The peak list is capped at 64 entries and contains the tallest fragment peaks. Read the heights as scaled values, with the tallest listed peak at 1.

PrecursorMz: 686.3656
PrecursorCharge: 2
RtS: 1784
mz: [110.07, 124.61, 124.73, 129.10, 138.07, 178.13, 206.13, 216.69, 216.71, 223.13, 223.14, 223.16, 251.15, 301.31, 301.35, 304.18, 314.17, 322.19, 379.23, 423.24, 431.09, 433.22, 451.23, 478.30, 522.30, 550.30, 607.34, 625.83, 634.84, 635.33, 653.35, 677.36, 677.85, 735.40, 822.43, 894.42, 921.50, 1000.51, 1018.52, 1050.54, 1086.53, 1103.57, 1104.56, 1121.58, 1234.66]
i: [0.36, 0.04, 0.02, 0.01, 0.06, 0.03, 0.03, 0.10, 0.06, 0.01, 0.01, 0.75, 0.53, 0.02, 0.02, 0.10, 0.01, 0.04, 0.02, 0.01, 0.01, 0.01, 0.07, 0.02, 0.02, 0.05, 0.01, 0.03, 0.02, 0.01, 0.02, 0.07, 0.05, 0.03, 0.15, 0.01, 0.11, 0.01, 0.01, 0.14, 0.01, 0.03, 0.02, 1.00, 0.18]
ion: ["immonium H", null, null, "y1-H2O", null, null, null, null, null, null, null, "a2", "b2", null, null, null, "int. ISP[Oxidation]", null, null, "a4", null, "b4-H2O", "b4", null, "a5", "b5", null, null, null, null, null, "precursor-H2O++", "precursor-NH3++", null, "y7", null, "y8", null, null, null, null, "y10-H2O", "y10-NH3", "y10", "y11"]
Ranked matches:
#1 HISP[Oxidation]VQALSEFK: toss-up, 40%
Precursor neutral mass: 1370.717 Da

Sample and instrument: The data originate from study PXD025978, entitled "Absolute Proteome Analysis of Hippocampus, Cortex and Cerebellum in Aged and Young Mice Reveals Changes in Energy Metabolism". Source species: Mus musculus. The digest was prepared with trypsin. Acquisition: HCD on Q Exactive HF.